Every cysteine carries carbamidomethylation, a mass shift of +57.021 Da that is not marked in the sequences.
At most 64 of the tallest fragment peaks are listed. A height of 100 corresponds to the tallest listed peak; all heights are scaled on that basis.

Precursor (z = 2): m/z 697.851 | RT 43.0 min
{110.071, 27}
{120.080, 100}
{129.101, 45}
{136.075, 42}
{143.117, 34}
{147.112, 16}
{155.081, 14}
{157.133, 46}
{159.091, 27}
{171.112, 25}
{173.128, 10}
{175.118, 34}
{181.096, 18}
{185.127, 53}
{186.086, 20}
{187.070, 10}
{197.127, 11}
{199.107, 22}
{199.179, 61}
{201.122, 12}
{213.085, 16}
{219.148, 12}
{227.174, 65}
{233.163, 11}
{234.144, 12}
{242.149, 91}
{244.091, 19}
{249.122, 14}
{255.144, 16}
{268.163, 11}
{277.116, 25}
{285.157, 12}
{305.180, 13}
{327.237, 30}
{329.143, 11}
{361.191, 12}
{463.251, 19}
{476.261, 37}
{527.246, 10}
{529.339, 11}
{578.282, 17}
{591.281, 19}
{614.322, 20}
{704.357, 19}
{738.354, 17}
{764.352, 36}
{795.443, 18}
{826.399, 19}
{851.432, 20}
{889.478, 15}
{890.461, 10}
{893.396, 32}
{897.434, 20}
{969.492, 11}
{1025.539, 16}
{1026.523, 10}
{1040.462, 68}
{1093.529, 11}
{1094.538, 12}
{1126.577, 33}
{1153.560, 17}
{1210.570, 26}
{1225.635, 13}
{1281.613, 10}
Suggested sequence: IAGIFEWDSAASK (99%)
Elemental formula: C64H95N15O20
Monoisotopic mass: 1393.6878 Da
Bond coverage: 11 of 12
Peak labels: 120.080 (F immonium); 129.101 (y1-H2O); 147.112 (y1); 157.133 (a2); 159.091 (W immonium); 185.127 (b2); 234.144 (y2); 242.149 (b3); 305.180 (y3); 463.251 (y5); 578.282 (y6); 764.352 (y7); 893.396 (y8); 1040.462 (y9); 1153.560 (y10); 1210.570 (y11); 1281.613 (y12)

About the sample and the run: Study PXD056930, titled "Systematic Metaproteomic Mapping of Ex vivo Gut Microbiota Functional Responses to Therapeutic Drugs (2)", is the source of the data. Experimental condition: organism: human gut metagenome; material: feces (ex vivo cultured gut microbiota). Protein cleavage by trypsin. Fragmentation: HCD; instrument: Orbitrap Exploris 480.